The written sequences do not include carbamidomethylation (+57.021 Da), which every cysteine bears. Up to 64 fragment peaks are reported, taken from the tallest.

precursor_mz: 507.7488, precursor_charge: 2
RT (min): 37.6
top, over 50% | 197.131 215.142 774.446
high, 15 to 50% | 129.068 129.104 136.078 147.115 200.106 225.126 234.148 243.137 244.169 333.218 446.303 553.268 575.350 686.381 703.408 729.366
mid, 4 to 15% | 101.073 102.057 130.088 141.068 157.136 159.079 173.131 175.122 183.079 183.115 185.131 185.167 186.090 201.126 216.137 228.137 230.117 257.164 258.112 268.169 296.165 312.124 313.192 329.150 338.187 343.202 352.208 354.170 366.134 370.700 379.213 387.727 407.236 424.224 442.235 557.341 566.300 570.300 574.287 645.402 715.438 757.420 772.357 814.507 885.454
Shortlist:
* EISDYYPK | highly likely
* ELSDYYPK | less likely
Modified residues: none
Peak labels (best match): {"215.14": "a2", "129.10": "y1-H2O", "244.17": "y2", "243.14": "b2", "147.12": "y1", "225.13": "b2-H2O", "136.08": "imm Y", "553.27": "y4-NH3", "772.36": "y6", "130.09": "y1-NH3", "102.06": "a1", "570.30": "y4", "407.24": "y3", "366.13": "internal SDY", "885.45": "y7"}

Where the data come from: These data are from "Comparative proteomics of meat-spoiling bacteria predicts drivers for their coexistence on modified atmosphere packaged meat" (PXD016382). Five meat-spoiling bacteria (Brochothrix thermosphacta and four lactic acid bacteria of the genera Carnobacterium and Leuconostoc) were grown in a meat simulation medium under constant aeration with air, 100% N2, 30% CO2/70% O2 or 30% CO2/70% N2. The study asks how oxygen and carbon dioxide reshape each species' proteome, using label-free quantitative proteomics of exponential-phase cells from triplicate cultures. Experimental condition: material: bacterial cells; medium: meat simulation medium; time: exponential growth phase. enzyme=trypsin. The spectra come from Q Exactive HF-X, and fragmentation was by HCD.